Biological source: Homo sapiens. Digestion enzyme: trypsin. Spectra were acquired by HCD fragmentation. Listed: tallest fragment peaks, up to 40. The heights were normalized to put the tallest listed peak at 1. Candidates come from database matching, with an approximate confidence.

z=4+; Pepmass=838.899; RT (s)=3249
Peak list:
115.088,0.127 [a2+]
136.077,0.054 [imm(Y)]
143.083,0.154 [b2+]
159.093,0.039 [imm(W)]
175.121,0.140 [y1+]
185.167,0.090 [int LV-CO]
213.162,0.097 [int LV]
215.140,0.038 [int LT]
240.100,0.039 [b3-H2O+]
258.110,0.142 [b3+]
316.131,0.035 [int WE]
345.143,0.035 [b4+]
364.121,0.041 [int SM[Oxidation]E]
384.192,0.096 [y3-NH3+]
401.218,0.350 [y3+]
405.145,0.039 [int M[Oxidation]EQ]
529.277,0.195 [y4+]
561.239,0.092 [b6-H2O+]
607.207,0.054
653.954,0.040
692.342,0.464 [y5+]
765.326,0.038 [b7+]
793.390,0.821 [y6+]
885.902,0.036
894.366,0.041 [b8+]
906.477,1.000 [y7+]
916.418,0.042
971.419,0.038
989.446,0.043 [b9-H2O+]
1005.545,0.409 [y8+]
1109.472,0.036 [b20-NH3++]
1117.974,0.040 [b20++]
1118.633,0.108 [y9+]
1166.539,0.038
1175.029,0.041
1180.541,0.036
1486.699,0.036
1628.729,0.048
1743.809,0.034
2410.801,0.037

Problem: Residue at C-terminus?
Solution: R = arginine.

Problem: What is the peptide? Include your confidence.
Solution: AADSSFWEIADHGQIDSM[Oxidation]EQLVLTYQPER [confident]

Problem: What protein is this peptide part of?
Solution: T-cell leukemia/lymphoma protein 1B (TCL1B, O95988), residues 98 to 126.

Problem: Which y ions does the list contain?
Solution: y1, y3, y4, y5, y6, y7, y8 and y9.

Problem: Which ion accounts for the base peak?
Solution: For m/z 906.477, the assignment is y7+: the last 7 residues (LTYQPER), charge 1+.

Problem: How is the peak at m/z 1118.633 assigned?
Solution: The signal at m/z 1118.633 is annotated y9+: the last 9 residues (LVLTYQPER), charge 1+.